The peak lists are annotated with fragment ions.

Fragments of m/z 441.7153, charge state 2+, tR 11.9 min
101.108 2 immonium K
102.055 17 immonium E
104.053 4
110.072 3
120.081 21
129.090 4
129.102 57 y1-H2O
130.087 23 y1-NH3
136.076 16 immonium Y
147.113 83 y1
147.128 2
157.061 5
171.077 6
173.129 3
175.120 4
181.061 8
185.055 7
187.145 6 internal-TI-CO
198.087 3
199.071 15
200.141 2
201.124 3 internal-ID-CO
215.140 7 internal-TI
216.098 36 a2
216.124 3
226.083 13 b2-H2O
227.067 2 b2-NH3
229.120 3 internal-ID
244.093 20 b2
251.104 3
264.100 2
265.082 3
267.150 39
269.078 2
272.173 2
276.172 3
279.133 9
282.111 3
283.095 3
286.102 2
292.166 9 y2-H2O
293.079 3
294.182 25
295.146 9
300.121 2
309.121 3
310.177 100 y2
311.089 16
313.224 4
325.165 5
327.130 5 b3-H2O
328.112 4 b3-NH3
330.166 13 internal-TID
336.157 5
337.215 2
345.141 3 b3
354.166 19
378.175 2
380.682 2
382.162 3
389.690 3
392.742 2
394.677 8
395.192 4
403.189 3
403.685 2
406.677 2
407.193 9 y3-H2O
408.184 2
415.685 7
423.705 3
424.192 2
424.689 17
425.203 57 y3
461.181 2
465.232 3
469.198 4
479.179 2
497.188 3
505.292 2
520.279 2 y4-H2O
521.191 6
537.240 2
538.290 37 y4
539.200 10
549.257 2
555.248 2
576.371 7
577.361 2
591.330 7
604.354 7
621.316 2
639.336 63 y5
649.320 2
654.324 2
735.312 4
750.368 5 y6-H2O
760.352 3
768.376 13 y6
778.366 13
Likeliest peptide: NETIDYK, 0.99
Chemical formula: C38H59N9O15; Calculated monoisotopic mass: 881.4131 Da; Error: +3.4 ppm; Matched intensity: 60%; Bonds covered: 6 of 6; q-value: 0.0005; From protein: Phenylalanine--tRNA ligase alpha subunit (pheS, Q6LX56); Protein positions: 370-376; Organism: Methanococcus maripaludis; Precursor neutral mass: 881.416 Da

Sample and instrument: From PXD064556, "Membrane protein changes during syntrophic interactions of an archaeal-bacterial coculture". Species in the dataset: Nitratidesulfovibrio vulgaris str. Hildenborough and Methanococcus maripaludis S2. Recorded for this sample: treatment: monoculture; material: whole cells; medium: CCMA medium, anaerobic, 37 °C; time: stationary phase. The protease used was trypsin. Fragmentation: HCD; instrument: Orbitrap Exploris 480.